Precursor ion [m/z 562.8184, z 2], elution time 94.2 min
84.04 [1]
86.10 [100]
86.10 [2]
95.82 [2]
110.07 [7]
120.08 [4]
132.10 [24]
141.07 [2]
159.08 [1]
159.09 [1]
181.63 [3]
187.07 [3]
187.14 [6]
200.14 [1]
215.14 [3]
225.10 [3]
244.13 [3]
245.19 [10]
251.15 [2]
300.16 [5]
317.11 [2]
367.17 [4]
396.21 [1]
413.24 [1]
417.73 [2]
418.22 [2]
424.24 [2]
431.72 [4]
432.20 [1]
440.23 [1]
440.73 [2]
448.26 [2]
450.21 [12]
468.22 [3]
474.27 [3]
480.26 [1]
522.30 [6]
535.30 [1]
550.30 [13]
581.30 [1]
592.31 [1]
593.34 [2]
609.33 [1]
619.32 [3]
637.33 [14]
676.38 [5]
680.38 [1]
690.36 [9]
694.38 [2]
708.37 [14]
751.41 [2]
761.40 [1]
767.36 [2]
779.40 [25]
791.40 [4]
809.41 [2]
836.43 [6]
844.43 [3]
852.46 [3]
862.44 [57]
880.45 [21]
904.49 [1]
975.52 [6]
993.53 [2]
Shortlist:
1. ADLIHSAATIL	firm, 99%
Modified residues: none | Error: -1.3 ppm | Intensity explained: 82% | Backbone bonds with an ion: 9 of 10 | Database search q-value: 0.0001 | Termini: one end was not made by the enzyme
Peak annotations:
84.04 [1] [unassigned]
86.10 [100] [imm(L/I)]
86.10 [2] [unassigned]
95.82 [2] [unassigned]
110.07 [7] [imm(H)]
120.08 [4] [unassigned]
132.10 [24] [y1]
141.07 [2] [unassigned]
159.08 [1] [a2]
159.09 [1] [unassigned]
181.63 [3] [unassigned]
187.07 [3] [b2]
187.14 [6] [internal TI-28]
200.14 [1] [unassigned]
215.14 [3] [internal TI]
225.10 [3] [internal HS]
244.13 [3] [internal AAT]
245.19 [10] [y2]
251.15 [2] [internal IH]
300.16 [5] [b3]
317.11 [2] [unassigned]
367.17 [4] [internal HSAA]
396.21 [1] [unassigned]
413.24 [1] [b4]
417.73 [2] [unassigned]
418.22 [2] [unassigned]
424.24 [2] [unassigned]
431.72 [4] [b9-18^2]
432.20 [1] [unassigned]
440.23 [1] [unassigned]
440.73 [2] [b9^2]
448.26 [2] [unassigned]
450.21 [12] [unassigned]
468.22 [3] [unassigned]
474.27 [3] [unassigned]
480.26 [1] [unassigned]
522.30 [6] [a5]
535.30 [1] [unassigned]
550.30 [13] [b5]
581.30 [1] [unassigned]
592.31 [1] [unassigned]
593.34 [2] [unassigned]
609.33 [1] [a6]
619.32 [3] [b6-18]
637.33 [14] [b6]
676.38 [5] [unassigned]
680.38 [1] [unassigned]
690.36 [9] [b7-18]
694.38 [2] [y7-18]
708.37 [14] [b7]
751.41 [2] [a8]
761.40 [1] [unassigned]
767.36 [2] [unassigned]
779.40 [25] [b8]
791.40 [4] [unassigned]
809.41 [2] [unassigned]
836.43 [6] [unassigned]
844.43 [3] [unassigned]
852.46 [3] [a9]
862.44 [57] [b9-18]
880.45 [21] [b9]
904.49 [1] [unassigned]
975.52 [6] [b10-18]
993.53 [2] [b10]

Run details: The origin of the sample is Arabidopsis thaliana. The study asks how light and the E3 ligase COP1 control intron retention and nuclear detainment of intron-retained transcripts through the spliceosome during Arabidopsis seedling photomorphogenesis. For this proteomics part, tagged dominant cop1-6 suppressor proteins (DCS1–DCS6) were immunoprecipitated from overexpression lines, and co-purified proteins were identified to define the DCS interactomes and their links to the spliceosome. Sample details: genotype: DCS3 overexpression (HA tag); treatment: immunoprecipitation bait DCS3 (HA tag). Digest: trypsin. Acquired on Orbitrap Fusion with HCD.